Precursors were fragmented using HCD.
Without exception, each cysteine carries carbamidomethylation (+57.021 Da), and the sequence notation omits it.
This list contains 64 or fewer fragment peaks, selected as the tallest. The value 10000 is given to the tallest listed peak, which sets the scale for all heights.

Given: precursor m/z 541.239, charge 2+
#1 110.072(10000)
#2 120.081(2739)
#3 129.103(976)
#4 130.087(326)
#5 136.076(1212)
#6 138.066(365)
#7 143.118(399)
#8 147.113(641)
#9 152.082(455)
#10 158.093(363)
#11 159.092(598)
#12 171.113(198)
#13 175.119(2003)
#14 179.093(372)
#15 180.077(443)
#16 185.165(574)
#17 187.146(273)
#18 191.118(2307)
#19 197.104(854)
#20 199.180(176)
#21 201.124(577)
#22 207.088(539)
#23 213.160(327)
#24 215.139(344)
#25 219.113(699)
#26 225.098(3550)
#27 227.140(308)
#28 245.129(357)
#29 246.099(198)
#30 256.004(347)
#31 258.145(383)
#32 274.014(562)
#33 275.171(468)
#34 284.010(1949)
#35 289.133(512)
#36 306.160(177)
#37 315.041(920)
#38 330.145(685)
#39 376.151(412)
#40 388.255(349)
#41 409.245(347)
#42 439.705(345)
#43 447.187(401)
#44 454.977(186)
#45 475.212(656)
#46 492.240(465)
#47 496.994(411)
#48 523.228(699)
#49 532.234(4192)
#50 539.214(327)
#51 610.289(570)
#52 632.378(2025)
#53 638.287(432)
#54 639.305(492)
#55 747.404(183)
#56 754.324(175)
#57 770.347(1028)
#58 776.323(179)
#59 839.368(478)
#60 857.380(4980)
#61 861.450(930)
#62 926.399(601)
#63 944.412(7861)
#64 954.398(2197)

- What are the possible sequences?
    HSSMFWMR - 0.99

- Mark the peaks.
  Imm-H 110.072
Imm-F 120.081
y1-NH3 158.093
Imm-W 159.092
y1 175.119
a2 197.104
b2-H2O 207.088
b2 225.098
y2-NH3 289.133
y2 306.160
y3-NH3 475.212
y3 492.240
parent-H2O^2+ 532.234
y4 639.305
y5 770.347
b6 776.323
y6-H2O 839.368
y6 857.380
y7-H2O 926.399
y7 944.412